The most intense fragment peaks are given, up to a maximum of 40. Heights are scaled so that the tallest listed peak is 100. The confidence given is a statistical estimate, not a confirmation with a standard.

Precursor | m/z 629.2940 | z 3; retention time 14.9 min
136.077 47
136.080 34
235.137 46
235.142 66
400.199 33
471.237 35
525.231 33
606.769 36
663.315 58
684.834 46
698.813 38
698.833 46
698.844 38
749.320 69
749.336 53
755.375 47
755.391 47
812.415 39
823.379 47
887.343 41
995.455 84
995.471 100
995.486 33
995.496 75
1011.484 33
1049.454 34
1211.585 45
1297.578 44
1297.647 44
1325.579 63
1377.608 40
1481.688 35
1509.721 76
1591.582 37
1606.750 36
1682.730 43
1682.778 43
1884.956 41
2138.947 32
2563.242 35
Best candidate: RQDAYDGKDYIALNED 0.99
Mods: none; Monoisotopic mass: 1884.8490 Da; Precursor mass error: +5.9 ppm; Bonds covered: 9 of 15; From protein: HLA class I histocompatibility antigen, A alpha chain (HLA-A, P04439); Residues: 138-153; Protein's organism: Homo sapiens; Precursor neutral mass: 1884.860 Da
Labelled peaks: immonium Y 136.077, b3 400.199, b4 471.237, b9(2+) 525.231, b10(2+) 606.769, b11(2+) 663.315, b12(2+) 698.833, b6 749.320, b13(2+) 755.375, b14(2+) 812.415, b9 1049.454, b11 1325.579, b13 1509.721, b14-NH3 1606.750

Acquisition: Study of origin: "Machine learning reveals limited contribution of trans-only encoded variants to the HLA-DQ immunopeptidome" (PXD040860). The analysed material came from Homo sapiens. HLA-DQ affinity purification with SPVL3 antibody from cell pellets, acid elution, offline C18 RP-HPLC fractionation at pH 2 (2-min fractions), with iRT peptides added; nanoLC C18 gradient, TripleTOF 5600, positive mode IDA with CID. Which protease was used? None; the peptides were measured undigested. Tandem mass spectra were obtained on TripleTOF 5600.